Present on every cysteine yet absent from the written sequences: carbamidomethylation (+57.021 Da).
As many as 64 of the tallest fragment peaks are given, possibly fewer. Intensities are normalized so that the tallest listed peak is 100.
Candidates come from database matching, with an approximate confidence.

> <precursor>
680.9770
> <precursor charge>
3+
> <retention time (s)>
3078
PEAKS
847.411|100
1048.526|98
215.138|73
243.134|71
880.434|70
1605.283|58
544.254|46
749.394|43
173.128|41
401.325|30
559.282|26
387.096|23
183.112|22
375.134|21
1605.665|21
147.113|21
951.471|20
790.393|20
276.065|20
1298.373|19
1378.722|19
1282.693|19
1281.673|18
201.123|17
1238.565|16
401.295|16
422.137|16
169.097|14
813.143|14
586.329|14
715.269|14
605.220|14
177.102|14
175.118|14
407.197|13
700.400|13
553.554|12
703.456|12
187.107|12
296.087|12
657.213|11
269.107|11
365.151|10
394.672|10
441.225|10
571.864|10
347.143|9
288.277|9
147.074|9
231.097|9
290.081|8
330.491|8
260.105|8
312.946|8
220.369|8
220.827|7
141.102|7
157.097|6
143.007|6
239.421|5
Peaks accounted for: 147.11 -> y1; 407.20 -> y3; 544.25 -> y4; 790.39 -> y6; 847.41 -> y7; 1238.57 -> y10; 201.12 -> b2; 605.22 -> b5; 183.11 -> b2-H2O; 173.13 -> a2; 375.13 -> int CDV; 441.23 -> int GFVH
Peptide call: VTECDVVNNYGFVHMEK - confident
Modified residues: only the fixed ones
Chemical formula: C88H133N23O29S2
Calculated monoisotopic mass: 2039.9081 Da
Error: +0.5 ppm
Explained intensity: 26%
Bonds covered: 8 of 16
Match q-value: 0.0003
Taxon: Schistosoma mansoni

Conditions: Sample from Schistosoma mansoni. The sample: material: esophageal fragment of adult worm; time: adult, 45 days after mouse infection. Proteolytic enzyme: trypsin. MS instrument: Q Exactive HF.